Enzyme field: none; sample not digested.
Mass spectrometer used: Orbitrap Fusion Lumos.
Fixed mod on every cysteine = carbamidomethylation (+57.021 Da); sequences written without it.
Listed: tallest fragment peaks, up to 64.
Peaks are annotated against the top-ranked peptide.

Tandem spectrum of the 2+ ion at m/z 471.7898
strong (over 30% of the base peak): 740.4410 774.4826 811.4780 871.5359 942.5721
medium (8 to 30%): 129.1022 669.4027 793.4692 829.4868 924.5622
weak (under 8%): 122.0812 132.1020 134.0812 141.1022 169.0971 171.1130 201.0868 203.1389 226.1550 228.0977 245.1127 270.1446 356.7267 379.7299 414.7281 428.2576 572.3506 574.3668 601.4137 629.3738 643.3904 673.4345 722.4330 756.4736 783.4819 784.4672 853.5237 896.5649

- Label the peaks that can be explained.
  y1 at 132.1020, y2 at 203.1389, y5 at 574.3668, y6 at 673.4345, y7 at 774.4826, y8 at 871.5359, b2 at 169.0971, b3 at 270.1446, b7 at 740.4410, b8 at 811.4780, y7-H2O at 756.4736, y8-H2O at 853.5237, b7-H2O at 722.4330, b8-H2O at 793.4692, a2 at 141.1022, a8 at 783.4819, p at 942.5721, int(PTVRSK) at 669.4027

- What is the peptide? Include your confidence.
  1. APTVRSKAL: confident, 99%

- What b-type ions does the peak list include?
  b2, b3, b7 and b8.

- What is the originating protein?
  Condensin-2 complex subunit D3 (NCAPD3, P42695), residues 457 to 465.